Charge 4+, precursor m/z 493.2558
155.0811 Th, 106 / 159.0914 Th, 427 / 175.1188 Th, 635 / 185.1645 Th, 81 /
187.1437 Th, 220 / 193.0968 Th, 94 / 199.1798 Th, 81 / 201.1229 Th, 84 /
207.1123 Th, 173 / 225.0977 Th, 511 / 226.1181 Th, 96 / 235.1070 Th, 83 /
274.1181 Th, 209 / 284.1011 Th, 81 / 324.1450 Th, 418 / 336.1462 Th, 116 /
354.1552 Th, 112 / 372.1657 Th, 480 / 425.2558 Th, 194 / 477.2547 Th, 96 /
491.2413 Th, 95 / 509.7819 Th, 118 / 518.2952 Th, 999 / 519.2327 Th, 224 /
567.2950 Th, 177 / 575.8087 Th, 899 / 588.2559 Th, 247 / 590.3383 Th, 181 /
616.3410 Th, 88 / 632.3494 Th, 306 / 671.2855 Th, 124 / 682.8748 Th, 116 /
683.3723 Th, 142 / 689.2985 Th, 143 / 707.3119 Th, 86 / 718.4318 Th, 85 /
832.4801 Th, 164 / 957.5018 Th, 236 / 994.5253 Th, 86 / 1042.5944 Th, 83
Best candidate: HSFFSTIDWNKLYRR
Reliability: 0.99
Other candidates: -
Modifications: none
Formula: C92H132N26O23
Precursor mass error: -0.9 ppm
Intensity explained: 74%
Cleavages seen: 9 of 14
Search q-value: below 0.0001
Species: Equus caballus
Measured neutral mass: 1968.994 Da
Order not fixed by the main ion series: H1-S2, N10-R14
Explained peaks:
518.2952	y7++
575.8087	y8++
175.1188	y1
225.0977	b2
372.1657	b3
159.0914	immonium W
632.3494	y9++
588.2559	b5-H2O
519.2327	b4
425.2558	y6++
590.3383	y4-NH3
567.2950	y8-NH3++
207.1123	internal-SF-CO
832.4801	y6-NH3
689.2985	b6-H2O
683.3723	y10++ M+1
509.7819	y7-NH3++
682.8748	y10++
477.2547	y3-NH3
491.2413	a4
707.3119	b6
718.4318	y5-NH3
235.1070	internal-SF

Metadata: Species sampled: Equus caballus. Proteins were digested with trypsin. For these spectra the fragmentation method was HCD.